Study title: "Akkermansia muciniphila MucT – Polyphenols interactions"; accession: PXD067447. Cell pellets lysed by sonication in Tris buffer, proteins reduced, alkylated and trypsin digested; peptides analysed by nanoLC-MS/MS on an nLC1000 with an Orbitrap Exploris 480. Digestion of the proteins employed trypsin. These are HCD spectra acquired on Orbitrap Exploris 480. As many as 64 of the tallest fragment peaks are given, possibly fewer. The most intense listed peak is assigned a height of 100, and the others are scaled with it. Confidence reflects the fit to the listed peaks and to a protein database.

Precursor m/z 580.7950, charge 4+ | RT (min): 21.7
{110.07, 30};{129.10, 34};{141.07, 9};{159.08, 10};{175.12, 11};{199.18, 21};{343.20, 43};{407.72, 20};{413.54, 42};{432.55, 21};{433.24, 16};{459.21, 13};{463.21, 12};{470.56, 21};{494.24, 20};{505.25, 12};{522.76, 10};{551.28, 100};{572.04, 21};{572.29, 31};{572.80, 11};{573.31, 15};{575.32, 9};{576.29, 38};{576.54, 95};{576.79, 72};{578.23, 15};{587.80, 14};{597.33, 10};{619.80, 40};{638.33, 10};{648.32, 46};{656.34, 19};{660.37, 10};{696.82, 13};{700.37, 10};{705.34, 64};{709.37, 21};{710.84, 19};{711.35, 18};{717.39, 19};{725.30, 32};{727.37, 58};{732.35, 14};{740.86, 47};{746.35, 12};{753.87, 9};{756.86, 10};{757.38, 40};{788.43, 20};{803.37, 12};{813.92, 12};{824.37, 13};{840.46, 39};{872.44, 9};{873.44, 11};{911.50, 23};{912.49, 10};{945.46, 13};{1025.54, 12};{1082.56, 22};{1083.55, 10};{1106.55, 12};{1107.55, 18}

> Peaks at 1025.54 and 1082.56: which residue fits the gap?
The gap amounts to 57.02; the matching residue is glycine (G) at residue mass 57.02.

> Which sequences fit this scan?
EAARLDALANGHGTEEAPRWR, 99%

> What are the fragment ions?
551.28 (y9^2+), 576.54 (precursor-NH3^4+), 576.79 (precursor-NH3^4+ isotope), 705.34 (y12^2+), 727.37 (b7), 740.86 (y13^2+), 648.32 (y11^2+), 343.20 (y5^2+), 413.54 (y10^3+), 619.80 (y10^2+), 840.46 (b8), 576.29 (precursor-H2O^4+), 110.07 (imm H), 911.50 (b9), 1082.56 (b11), 432.55 (y11^3+), 709.37 (b7-H2O), 470.56 (y12^3+), 407.72 (y6^2+), 494.24 (y13^3+), 656.34 (b6), 732.35 (y13-NH3^2+), 696.82 (y12-NH3^2+), 1025.54 (b10), 175.12 (y1), 638.33 (b6-H2O), 159.08 (GT internal), 597.33 (y4-NH3), 522.76 (y8^2+), 753.87 (b15^2+), 141.07 (GT-H2O internal)

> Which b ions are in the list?
b6, b7, b8, b9, b10, b11 and b15.

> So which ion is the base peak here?
The m/z 551.28 peak is y9^2+, meaning the last 9 residues (GTEEAPRWR), charge 2+.